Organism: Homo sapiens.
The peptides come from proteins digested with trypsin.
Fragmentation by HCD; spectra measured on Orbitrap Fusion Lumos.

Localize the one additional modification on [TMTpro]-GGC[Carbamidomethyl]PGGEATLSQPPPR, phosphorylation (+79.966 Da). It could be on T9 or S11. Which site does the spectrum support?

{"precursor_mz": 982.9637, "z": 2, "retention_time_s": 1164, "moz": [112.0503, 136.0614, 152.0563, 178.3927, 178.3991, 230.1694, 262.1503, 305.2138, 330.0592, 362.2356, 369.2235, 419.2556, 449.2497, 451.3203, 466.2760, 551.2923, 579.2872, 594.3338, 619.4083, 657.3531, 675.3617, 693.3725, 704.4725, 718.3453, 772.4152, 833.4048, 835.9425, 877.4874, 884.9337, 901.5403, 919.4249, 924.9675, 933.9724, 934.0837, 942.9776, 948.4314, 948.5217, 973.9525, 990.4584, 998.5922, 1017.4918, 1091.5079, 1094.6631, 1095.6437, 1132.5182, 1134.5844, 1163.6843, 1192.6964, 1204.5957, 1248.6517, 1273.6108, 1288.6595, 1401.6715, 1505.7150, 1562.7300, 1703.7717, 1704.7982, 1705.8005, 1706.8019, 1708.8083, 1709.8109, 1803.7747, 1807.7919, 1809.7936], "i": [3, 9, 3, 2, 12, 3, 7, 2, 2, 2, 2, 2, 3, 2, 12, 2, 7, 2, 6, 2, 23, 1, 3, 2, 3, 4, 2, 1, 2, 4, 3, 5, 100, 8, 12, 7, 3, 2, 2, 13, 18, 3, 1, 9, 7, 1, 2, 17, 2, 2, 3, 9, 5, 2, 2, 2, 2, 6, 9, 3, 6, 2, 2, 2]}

Answer: S11 ([TMTpro]-GGC[Carbamidomethyl]PGGEATLS[Phospho]QPPPR). ion(s): b9 at 1091.5079 and b10 at 1204.5957 | fits: S11 | does not fit: T9.

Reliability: 99%
Fragment matches:
prec-H3PO4 2+	933.9724
y4	466.2760
y13-H3PO4	1288.6595
b3	579.2872
b12-H3PO4	1401.6715
b11-H3PO4	1273.6108
b7	919.4249
y4-NH3	449.2497
b9	1091.5079
y9-H3PO4	948.5217
intact tag	305.2138
b8	990.4584
a3	551.2923
b1	362.2356
y5	594.3338
y3	369.2235
prec-H2O 2+	973.9525
y15-H3PO4	1505.7150
b10	1204.5957
b2	419.2556
y8-H3PO4	877.4874
y11-H3PO4	1134.5844